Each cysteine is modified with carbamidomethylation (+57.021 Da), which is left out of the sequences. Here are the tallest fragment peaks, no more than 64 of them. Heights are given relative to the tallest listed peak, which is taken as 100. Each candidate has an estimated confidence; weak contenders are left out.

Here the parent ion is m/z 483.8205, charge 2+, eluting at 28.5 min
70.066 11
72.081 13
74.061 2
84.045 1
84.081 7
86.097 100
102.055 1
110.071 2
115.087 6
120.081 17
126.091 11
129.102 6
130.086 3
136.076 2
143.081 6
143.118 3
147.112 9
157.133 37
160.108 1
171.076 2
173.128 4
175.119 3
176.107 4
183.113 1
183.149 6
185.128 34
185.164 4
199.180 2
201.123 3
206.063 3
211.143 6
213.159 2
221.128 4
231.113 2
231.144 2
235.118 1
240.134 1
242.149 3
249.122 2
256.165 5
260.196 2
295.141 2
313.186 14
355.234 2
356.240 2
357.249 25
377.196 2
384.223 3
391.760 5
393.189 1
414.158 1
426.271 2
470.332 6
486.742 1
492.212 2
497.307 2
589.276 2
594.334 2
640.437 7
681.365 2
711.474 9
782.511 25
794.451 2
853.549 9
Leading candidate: LAAAK[Acetyl]LPIK 90%
Theoretical neutral mass: 965.6274 Da
Mass error: -0.9 ppm
Explained intensity: 79%
Bonds covered: 8 of 8
Order not shown by the fragments: none
Explained peaks: 147.112 (y(1)+); 260.196 (y(2)+); 357.249 (y(3)+); 470.332 (y(4)+); 640.437 (y(5)+); 711.474 (y(6)+); 356.240 (y(6)++); 782.511 (y(7)+); 391.760 (y(7)++); 853.549 (y(8)+); 185.128 (b(2)+); 256.165 (b(3)+); 497.307 (b(5)+); 129.102 (y(1)-H2O+); 130.086 (y(1)-NH3+); 157.133 (a(2)+); 115.087 (internal-AA-CO); 143.081 (internal-AA); 183.149 (internal-LP-CO); 211.143 (internal-LP); 242.149 (internal-AK[Acetyl]); 313.186 (internal-AAK[Acetyl]); 355.234 (internal-AK[Acetyl]L); 384.223 (internal-AAAK[Acetyl]); 426.271 (internal-AAK[Acetyl]L); 70.066 (Imm-P); 84.081 (Imm-K-NH3); 86.097 (Imm-L/I); 126.091 (Imm-K(ac)-NH3); 143.118 (Imm-K(ac))

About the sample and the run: Recorded for this sample: method: data-dependent acquisition. Digestion enzyme: trypsin. Ions fragmented via HCD.